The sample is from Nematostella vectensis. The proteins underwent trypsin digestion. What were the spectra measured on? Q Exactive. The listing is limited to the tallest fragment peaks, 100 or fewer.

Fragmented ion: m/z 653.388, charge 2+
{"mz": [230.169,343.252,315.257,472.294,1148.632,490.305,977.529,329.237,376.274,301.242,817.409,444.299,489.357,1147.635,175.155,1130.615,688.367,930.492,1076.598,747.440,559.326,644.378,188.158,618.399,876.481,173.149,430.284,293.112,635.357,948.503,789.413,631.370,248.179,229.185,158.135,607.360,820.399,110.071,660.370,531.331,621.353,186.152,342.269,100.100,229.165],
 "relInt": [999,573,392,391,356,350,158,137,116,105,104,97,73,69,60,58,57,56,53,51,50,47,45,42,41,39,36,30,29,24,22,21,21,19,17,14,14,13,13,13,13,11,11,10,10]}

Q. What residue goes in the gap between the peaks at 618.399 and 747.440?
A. The match is glutamate (E): gap 129.041, residue mass 129.043.

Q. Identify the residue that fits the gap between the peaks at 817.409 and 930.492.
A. The spacing comes out at 113.083. That corresponds to leucine or isoleucine (L/I), residue mass 113.084.

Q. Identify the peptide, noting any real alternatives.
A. (+229.16)-VTEEELK(+229.16) [0.99]

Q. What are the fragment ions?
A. tag ion at 230.169 | a1 at 301.242 | b1 at 329.237 | y1 at 376.274 | b2 at 430.284 | y2 at 489.357 | a3 at 531.331 | b3 at 559.326 | y3 at 618.399 | precursor-18(2+) at 644.378 | a4 at 660.370 | b4 at 688.367 | y4 at 747.440 | a5 at 789.413 | b5 at 817.409 | y5 at 876.481 | b6 at 930.492 | y6 at 977.529